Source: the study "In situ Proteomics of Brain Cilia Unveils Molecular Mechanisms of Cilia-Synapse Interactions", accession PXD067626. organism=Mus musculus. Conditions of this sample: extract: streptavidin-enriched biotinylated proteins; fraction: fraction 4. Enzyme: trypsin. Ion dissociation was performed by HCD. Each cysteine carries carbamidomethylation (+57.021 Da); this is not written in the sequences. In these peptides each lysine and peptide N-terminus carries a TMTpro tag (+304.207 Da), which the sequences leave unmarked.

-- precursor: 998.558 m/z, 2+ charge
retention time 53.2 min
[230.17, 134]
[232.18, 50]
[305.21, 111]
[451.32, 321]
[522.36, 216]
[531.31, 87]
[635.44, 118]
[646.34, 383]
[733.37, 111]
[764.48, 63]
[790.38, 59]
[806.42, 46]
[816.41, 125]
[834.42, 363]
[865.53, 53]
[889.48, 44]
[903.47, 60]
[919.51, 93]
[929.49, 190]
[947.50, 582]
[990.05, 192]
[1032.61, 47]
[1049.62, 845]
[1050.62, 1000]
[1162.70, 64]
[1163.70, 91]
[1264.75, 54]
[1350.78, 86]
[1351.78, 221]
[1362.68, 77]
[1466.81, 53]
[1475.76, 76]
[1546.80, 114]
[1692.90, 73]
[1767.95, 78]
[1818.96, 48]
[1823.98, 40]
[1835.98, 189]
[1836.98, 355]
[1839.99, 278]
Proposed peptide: PEDSTIPSTELAK
ID confidence: 0.99
Alternatives: -
Mods: only the fixed ones; Theoretical neutral mass: 1995.1021 Da; Share of listed intensity explained: 71%; Precursor neutral mass: 1995.101 Da; Residues the ladder does not order: P1-E2, P7-S8
Assignments:
305.21: cleaved tag
451.32: y1
522.36: y2
531.31: b2
635.44: y3
646.34: b3
733.37: b4
764.48: y4
806.42: a5
816.41: b5-H2O
834.42: b5
865.53: y5
919.51: a6
929.49: b6-H2O
947.50: b6
990.05: precursor-NH3^2+
1049.62: y7
1050.62: y7 isotope
1162.70: y8
1163.70: y8 isotope
1350.78: y10